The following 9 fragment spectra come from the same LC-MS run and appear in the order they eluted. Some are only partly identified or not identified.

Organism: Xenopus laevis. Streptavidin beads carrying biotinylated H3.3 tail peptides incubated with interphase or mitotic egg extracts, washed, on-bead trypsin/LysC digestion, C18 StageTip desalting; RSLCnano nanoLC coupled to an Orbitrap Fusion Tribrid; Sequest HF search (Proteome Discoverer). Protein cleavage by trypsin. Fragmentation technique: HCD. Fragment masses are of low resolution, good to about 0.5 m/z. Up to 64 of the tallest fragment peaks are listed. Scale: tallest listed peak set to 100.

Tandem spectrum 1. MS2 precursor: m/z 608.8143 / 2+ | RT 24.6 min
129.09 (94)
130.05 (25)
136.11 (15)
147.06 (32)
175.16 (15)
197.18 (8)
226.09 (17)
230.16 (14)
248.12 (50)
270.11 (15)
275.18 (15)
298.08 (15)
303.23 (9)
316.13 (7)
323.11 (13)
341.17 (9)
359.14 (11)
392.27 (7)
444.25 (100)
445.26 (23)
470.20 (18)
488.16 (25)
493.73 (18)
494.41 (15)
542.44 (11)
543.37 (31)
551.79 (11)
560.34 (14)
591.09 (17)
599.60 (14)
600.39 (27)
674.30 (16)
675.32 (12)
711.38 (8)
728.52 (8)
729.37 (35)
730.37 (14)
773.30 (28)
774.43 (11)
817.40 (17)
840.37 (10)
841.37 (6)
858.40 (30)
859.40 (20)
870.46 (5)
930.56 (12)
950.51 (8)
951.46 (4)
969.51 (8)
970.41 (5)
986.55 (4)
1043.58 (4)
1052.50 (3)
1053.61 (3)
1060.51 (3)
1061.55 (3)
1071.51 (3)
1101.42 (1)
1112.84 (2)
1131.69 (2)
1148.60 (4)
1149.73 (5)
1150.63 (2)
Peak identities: y1-18 129.09; y1 147.06; y2-18 230.16; y2 248.12; b3-18 341.17; b3 359.14; y4 444.25; y4 M+1 445.26; b4-18 470.20; b4 488.16; y8^2 493.73; y9-18^2 542.44; y5 543.37; y9^2 551.79; precursor-18^2 599.60; b5 674.30; y6-18 711.38; y6 729.37; y6 M+1 730.37; b6 773.30; b6 M+1 774.43; y7 858.40; y7 M+1 859.40; b7 870.46; b8 or y8-17 969.51; y8 986.55; b9-18 1052.50
Best candidate: DDKEWVPVTK
Assignment confidence: high, 99%
Also possible: none found
Modified residues: none; Termini: one end was not made by the enzyme

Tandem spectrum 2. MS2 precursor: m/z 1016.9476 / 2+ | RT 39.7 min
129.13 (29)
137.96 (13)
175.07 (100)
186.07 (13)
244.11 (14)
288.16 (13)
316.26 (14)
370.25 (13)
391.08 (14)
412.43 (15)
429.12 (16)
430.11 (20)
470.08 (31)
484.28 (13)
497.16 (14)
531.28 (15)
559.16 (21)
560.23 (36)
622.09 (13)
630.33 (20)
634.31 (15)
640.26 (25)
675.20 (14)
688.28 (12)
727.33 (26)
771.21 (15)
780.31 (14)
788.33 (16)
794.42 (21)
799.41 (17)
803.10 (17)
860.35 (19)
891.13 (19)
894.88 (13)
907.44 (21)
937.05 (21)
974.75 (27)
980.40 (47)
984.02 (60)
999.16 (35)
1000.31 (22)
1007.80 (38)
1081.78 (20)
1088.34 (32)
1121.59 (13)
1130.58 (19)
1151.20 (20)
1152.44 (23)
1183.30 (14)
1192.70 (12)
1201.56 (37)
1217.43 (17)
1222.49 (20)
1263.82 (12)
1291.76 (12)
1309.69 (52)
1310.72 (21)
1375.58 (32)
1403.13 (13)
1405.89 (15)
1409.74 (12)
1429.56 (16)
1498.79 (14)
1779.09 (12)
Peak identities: y1 175.07; b3 244.11; y3-18 429.12; b5 430.11; a6 531.28; b6 559.16; y4 560.23; a7 630.33; b7-18 640.26; y5 675.20; y13^2 688.28; b8-18 727.33; a9 788.33; y8 860.35; y18-18^2 937.05; precursor-18^2 1007.80; y10 1088.34; y11 1217.43; y13 1375.58
Best candidate: AATGEEVSAEDLGGADLHC[Dioxidation]R
Assignment confidence: fairly high, 85%
Also possible: none found
Modified residues: dioxidation on C19

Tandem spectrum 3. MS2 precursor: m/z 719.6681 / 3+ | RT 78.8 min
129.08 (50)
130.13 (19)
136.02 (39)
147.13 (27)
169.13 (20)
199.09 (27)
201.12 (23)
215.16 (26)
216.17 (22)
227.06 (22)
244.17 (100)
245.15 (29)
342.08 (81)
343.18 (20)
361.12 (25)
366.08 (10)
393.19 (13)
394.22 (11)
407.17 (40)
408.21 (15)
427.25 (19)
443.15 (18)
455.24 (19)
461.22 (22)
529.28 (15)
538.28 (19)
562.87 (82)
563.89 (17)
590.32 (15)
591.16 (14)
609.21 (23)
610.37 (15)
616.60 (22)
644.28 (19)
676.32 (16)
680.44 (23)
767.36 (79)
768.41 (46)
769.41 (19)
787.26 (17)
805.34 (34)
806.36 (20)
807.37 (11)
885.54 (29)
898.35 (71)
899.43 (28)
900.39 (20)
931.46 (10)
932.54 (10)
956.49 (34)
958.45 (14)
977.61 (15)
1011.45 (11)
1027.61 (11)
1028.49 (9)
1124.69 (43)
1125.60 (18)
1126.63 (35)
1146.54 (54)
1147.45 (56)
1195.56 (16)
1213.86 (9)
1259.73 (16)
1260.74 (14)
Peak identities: y1-18 129.08; imm. Y 136.02; y1 147.13; b2-17 199.09; y2-17 227.06; y2 244.17; b3-18 361.12; y3 407.17; y3 M+1 408.21; y4 538.28; y5 609.21; y6 680.44; y7 767.36; y7 M+1 768.41; b7-18 787.26; b7 805.34; b7 M+1 806.36; y8 898.35; y8 M+1 899.43; y9 1011.45; y10 1126.63; b10 1146.54; b11 1259.73; b11 M+1 1260.74
Best candidate: SKYD[Dehydrated]DITPEDIMSAAMYPK
Assignment confidence: low, 40%
Also possible: SKYDD[Dehydrated]ITPEDIMSAAMYPK (low, 40%)
The peaks do not settle the modification site.

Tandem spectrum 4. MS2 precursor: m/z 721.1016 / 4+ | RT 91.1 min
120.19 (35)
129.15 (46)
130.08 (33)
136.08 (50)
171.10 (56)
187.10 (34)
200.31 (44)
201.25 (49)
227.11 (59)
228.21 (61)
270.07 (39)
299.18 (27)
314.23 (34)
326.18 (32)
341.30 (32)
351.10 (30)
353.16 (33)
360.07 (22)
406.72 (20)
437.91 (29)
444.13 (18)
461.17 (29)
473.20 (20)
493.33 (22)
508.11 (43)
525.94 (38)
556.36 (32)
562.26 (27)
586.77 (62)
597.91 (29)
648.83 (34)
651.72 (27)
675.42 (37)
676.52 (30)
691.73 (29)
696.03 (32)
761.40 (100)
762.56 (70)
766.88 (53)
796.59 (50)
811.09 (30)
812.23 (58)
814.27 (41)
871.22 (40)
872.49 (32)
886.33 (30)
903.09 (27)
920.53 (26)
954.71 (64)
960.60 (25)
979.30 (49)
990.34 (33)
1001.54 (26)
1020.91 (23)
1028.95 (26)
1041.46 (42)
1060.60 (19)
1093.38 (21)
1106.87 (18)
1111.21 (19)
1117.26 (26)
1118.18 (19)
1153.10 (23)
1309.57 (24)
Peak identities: b2 171.10; b3 270.07; y7^2 406.72; y4-17 444.13; y4 461.17; y13^3 508.11; y5 562.26; y10^2 586.77; y6 675.42; y13^2 761.40; y7 812.23; b25^3 903.09; y17^2 979.30; y18^2 1028.95; y9 1041.46; y19^2 1093.38; y11 1309.57
Best candidate: GLVQANP[Oxidation]EVAM[Oxidation]DCIVHMTQHITSAQR
Assignment confidence: medium, 70%
Also possible: none found

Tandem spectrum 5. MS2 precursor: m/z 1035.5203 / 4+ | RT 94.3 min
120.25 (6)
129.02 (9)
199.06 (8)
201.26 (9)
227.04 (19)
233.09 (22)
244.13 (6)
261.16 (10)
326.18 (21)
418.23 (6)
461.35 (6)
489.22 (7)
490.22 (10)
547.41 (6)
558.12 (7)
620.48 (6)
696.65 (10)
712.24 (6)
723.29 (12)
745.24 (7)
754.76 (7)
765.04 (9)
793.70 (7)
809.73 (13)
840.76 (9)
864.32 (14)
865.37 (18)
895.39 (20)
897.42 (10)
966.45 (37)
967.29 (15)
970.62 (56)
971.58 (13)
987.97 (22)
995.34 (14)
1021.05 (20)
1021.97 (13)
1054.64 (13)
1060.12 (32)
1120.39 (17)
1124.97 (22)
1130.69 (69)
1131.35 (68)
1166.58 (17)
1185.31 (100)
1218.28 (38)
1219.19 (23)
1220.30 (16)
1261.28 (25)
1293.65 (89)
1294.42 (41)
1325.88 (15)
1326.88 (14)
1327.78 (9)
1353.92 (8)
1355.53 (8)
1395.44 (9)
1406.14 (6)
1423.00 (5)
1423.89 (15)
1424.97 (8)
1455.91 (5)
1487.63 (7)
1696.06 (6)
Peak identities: a2 233.09; b2 261.16; b16^2 895.39; y18^2 995.34; y19^2 1060.12; y20^2 or y31-18^3 1124.97; b20-18^2 1130.69; y31^3 or b20-17^2 1131.35; y32^3 1185.31; y33^3 1218.28; b22^2 1261.28; b11 1293.65; y25^2 1395.44; y26^2 1423.89; y31^2 1696.06
Best candidate: FLPEVYPDGFKGHTLSCEEQNELIGSAASIYVALQ[Deamidated]RR
Assignment confidence: very low, 35%
Also possible: FLPEVYPDGFKGHTLSCEEQ[Deamidated]NELIGSAASIYVALQRR (very low, 25%); FLPEVYPDGFKGHTLSCEEQN[Deamidated]ELIGSAASIYVALQRR (very low, 15%)
The peaks do not settle the modification site.

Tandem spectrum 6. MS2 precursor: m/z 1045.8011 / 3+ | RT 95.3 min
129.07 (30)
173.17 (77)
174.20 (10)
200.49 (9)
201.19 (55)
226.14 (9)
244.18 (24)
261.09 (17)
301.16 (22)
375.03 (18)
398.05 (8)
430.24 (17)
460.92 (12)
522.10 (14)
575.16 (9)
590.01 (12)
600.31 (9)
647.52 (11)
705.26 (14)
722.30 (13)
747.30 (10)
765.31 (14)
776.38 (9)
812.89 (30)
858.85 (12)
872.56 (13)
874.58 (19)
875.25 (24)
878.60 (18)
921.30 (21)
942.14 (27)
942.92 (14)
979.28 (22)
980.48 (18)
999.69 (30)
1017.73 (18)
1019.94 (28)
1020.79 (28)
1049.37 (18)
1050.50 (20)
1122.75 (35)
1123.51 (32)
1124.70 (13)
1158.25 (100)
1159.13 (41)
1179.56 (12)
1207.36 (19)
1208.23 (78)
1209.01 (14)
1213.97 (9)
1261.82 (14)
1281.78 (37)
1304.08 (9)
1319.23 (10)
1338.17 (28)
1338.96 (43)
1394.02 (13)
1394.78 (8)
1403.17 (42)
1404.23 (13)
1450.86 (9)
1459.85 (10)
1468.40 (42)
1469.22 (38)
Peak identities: y1-18 129.07; a2 173.17; b2 201.19; y2-18 226.14; y2 244.18; y3 301.16; y4 430.24; y11^2 590.01; y6 600.31; y12^2 647.52; y7 747.30; b18^2 or y27^3 979.28; y10 1050.50; y23^2 1208.23; y24^2 1281.78; b24^2 1304.08; y25^2 1338.96; y27^2 1468.40
Best candidate: TVM[Oxidation]E[Dehydrated]NFVAFVDKCCAADDKEACFAVEGPK
Assignment confidence: medium, 80%
Also possible: T[Dehydrated]VM[Oxidation]ENFVAFVDKCCAADDKEACFAVEGPK (very low, 5%)
The peaks do not settle the modification site.
Species: Bos taurus

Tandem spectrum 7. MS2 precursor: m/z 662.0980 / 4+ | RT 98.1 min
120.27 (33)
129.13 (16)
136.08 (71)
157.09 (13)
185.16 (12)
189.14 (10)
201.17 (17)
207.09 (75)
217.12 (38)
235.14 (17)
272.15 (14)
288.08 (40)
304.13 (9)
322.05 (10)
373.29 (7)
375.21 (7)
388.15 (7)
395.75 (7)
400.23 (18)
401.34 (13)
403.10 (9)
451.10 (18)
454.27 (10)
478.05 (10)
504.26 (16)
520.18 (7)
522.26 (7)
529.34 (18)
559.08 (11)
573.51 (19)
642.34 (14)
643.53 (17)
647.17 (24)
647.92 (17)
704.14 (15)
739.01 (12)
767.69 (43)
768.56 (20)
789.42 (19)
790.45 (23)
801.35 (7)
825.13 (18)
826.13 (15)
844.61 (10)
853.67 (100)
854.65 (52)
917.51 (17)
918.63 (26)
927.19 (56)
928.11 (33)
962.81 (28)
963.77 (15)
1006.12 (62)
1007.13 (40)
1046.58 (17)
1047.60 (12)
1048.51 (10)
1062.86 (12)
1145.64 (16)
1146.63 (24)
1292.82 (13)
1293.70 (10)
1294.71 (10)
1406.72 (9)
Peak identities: imm. F 120.27; imm. Y 136.08; y1-18 157.09; a2 207.09; b2 235.14; y2 272.15; b3-18 304.13; b3 322.05; y3 400.23; b4 451.10; b5-18 504.26; b5 522.26; y4 529.34; y9^2 573.51; y5 642.34; y12^2 739.01; y13^2 767.69; y6 789.42; y14^2 825.13; y15-18^2 844.61; y15^2 853.67; y7 917.51; y16^2 927.19; y17^2 962.81; y18^2 1006.12; y8 1046.58; y8 M+1 1047.60; y19^2 1062.86; y9 1145.64; y10 1292.82; y10 M+1 1293.70
Best candidate: AYSEALSAFGN[Deamidated]GALFVEKFIEKPR
Assignment confidence: fairly high, 90%
Also possible: none found
Modified residues: deamidation on N11

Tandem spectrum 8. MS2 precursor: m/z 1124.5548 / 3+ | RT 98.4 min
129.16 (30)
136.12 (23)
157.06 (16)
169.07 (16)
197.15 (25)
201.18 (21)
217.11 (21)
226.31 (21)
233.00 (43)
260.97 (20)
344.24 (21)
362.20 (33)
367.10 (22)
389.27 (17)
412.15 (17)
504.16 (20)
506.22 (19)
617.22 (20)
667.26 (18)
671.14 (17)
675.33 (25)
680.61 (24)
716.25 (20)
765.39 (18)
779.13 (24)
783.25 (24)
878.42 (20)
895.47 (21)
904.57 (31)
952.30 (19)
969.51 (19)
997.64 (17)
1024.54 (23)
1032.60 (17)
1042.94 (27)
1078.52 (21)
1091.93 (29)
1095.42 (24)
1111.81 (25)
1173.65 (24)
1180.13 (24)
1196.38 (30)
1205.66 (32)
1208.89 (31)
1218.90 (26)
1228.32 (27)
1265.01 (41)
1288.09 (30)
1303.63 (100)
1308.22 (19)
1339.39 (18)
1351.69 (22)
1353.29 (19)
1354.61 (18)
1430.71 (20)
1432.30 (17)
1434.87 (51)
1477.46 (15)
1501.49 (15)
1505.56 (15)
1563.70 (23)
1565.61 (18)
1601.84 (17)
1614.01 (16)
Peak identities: imm. Y 136.12; y1-18 157.06; a2 233.00; b2 260.97; b3-18 344.24; b3 362.20; b5 504.16; y4 506.22; b6 667.26; y6 716.25; b16-18^2 895.47; b16^2 904.57; y18^2 1024.54; y9 1032.60; y11 1265.01; y23^2 1303.63; y12 1351.69; y27^2 1505.56; y14 1563.70
Best candidate: M[Oxidation]ITAAYVPVPTYHSLFPDSMTSTQPLFPSR at M+1
Assignment confidence: fairly high, 90%
Also possible: none found
Modified residues: oxidation on M1; Species: Xenopus laevis

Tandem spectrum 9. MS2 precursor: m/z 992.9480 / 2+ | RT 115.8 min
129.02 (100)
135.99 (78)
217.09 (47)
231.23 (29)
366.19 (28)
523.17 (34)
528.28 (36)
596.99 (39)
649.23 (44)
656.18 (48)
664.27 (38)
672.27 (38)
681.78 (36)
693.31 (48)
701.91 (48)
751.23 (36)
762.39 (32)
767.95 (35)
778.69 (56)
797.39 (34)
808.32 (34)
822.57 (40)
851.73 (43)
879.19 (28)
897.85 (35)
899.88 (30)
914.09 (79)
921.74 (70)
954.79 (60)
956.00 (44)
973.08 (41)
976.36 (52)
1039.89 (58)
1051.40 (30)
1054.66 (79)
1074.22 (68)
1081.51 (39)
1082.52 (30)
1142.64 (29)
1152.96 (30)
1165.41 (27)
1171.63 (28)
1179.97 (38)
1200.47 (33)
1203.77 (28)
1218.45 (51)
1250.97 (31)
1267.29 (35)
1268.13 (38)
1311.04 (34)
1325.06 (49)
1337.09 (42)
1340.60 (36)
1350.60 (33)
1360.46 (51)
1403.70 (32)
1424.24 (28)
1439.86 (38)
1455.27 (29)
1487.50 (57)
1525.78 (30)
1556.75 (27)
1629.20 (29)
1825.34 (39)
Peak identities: b6-18 528.28; y9 1082.52; y13 1525.78
Best candidate: GESANSNNQQQQSEHLGR at M+1
Assignment confidence: low, 50%
Also possible: none found